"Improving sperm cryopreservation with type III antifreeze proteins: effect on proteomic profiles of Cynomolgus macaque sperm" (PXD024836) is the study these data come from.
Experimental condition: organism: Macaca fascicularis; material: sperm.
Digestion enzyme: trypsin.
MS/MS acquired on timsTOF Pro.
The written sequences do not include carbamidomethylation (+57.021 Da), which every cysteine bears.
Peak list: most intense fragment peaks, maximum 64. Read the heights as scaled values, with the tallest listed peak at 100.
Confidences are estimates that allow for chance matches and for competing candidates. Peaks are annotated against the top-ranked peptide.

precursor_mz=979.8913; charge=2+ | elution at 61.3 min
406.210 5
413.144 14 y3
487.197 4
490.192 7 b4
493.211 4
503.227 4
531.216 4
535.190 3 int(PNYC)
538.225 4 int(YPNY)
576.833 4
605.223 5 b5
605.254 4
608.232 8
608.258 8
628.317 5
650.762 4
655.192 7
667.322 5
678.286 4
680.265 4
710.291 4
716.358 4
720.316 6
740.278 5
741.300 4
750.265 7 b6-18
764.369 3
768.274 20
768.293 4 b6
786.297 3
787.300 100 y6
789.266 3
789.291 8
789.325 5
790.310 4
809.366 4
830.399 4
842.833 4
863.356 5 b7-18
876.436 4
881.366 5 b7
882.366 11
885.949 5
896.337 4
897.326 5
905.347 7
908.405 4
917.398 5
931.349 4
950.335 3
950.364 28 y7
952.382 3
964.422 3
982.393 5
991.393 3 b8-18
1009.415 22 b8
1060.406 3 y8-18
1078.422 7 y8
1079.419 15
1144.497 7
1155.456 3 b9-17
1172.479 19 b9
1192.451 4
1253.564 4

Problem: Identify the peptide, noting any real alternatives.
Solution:
#1 ICDTDYIQYPNYCSF [very strong]